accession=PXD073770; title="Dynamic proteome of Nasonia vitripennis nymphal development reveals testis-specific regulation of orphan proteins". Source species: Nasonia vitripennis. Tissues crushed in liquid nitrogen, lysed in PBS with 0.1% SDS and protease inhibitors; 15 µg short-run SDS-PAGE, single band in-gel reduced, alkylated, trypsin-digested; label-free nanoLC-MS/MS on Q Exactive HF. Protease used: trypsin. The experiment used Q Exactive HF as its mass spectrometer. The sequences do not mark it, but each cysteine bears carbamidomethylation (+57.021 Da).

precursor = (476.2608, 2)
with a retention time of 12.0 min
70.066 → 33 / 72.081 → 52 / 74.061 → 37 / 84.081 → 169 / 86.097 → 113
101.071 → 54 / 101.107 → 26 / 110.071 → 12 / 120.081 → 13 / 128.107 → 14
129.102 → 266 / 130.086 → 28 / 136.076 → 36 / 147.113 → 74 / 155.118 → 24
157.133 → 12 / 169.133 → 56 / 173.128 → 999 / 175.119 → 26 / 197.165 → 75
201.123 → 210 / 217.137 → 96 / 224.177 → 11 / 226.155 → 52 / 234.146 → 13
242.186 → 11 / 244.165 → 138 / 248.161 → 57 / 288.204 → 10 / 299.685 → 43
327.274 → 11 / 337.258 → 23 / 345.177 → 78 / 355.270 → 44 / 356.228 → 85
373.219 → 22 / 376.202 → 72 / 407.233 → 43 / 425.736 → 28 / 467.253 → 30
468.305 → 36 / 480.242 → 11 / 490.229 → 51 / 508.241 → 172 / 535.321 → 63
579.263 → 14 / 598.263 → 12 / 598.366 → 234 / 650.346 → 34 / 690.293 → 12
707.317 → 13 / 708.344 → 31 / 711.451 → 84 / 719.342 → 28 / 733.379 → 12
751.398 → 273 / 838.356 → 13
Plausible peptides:
- TVTDKYPK	99%
Elemental formula: C43H70N10O14 | Mass error: -0.3 ppm | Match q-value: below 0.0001 | Taxon: Nasonia vitripennis | Measured neutral mass: 950.507 Da
Fragment assignments: {"70.066": "imm P", "72.081": "imm V", "74.061": "a1", "84.081": "imm K-NH3", "101.107": "imm K", "129.102": "y1-H2O", "130.086": "y1-NH3", "136.076": "imm Y", "147.113": "y1", "173.128": "a2", "201.123": "b2", "226.155": "y2-H2O", "244.165": "y2", "345.177": "int(TDK)", "376.202": "y6++", "407.233": "y3", "425.736": "y7++", "467.253": "parent-H2O++", "508.241": "int(TDKY)", "535.321": "y4", "650.346": "y5", "733.379": "y6-H2O", "751.398": "y6"}